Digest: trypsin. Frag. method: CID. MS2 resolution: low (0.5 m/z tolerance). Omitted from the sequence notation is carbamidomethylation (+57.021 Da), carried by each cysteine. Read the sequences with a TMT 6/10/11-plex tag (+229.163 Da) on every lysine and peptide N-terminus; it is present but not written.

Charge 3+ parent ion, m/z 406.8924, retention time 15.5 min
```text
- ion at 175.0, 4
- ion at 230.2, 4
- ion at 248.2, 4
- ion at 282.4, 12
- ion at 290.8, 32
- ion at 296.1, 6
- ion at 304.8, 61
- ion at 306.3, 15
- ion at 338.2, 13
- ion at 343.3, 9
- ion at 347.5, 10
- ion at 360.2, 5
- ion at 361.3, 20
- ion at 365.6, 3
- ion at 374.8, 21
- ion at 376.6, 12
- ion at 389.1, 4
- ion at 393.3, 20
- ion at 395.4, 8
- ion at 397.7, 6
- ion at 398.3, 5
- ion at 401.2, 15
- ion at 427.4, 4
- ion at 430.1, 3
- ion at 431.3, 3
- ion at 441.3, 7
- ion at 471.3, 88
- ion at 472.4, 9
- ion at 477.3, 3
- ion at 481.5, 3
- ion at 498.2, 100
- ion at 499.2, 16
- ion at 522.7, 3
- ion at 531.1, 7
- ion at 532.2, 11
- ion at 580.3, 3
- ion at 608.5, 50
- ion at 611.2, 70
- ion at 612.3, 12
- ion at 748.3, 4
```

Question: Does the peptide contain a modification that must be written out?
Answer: No, there is none to report.

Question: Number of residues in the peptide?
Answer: 7 residues long.

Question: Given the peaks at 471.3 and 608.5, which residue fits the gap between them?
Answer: Between the peaks lies a gap of 137.2, matching histidine (H), for which the residue mass is 137.1.

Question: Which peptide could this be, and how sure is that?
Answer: LQHLCYR [0.99]

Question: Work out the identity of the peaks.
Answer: y1 (175.0); b3++ (304.8); y4++ (306.3); y2 (338.2); b1 (343.3); b4++ (361.3); y5++ (374.8); precursor-H2O+++ (401.2); b5++ (441.3); b2 (471.3); b2 isotope (472.4); y3 (498.2); y3 isotope (499.2); b6++ (522.7); b3 (608.5); y4 (611.2); y4 isotope (612.3); y5 (748.3)

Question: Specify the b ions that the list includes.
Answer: b1, b2, b3, b4, b5 and b6.